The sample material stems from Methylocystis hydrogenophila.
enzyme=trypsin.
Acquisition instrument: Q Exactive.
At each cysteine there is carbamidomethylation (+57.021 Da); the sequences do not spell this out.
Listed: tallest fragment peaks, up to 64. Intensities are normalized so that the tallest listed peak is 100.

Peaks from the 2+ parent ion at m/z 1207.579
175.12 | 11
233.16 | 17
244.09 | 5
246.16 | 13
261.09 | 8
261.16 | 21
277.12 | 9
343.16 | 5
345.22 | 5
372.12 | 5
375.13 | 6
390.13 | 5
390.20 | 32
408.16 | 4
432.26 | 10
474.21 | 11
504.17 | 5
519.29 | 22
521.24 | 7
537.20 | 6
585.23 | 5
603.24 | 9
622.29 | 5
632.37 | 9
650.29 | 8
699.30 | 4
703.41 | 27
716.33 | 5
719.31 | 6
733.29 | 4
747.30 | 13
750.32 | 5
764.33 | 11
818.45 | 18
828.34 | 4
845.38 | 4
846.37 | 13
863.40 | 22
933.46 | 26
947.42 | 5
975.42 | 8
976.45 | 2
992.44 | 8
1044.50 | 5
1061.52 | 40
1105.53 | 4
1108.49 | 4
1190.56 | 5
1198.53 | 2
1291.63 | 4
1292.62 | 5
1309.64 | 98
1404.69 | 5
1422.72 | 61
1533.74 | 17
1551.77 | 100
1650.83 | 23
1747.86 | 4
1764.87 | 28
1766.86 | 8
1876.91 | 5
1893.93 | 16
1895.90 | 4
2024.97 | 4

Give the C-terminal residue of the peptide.
Arginine, symbol R.

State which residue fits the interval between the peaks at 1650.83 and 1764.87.
The residue mass of asparagine (N) is 114.04, which matches the gap of 114.04.

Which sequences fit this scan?
1) LFEMENVELTFQDDALSSVAR (99%)

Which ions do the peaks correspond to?
175.12 -> y1, 233.16 -> a2, 244.09 -> int. EN, 246.16 -> y2, 261.09 -> int. EM, 261.16 -> b2, 277.12 -> int. FE, 343.16 -> int. ENV, 345.22 -> y3, 372.12 -> int. EME-H2O, 375.13 -> int. MEN, 390.13 -> int. EME, 390.20 -> b3, 408.16 -> int. FEM, 432.26 -> y4, 504.17 -> int. EMEN, 519.29 -> y5, 521.24 -> b4, 537.20 -> int. FEME, 622.29 -> a5, 632.37 -> y6, 650.29 -> b5, 703.41 -> y7, 747.30 -> b6-NH3, 764.33 -> b6, 845.38 -> b7-H2O, 846.37 -> b7-NH3, 863.40 -> b7, 933.46 -> y9, 975.42 -> b8-NH3, 992.44 -> b8, 1044.50 -> y10-NH3, 1061.52 -> y10, 1105.53 -> b9, 1291.63 -> y12-H2O, 1292.62 -> y12-NH3, 1309.64 -> y12, 1422.72 -> y13, 1533.74 -> y14-H2O, 1551.77 -> y14, 1650.83 -> y15, 1747.86 -> y16-NH3, 1764.87 -> y16, 1893.93 -> y17, 2024.97 -> y18

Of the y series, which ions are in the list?
y1, y2, y3, y4, y5, y6, y7, y9, y10, y12, y13, y14, y15, y16, y17 and y18.

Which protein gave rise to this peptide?
ATP-dependent Clp protease ATP-binding subunit ClpX (clpX, A0A3G8M7D3, Methylocystis rosea), residues 337 to 357.

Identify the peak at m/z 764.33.
The peak at m/z 764.33 is b6: the first 6 residues (LFEMEN), charge 1+.

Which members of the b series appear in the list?
b2, b3, b4, b5, b6, b7, b8 and b9.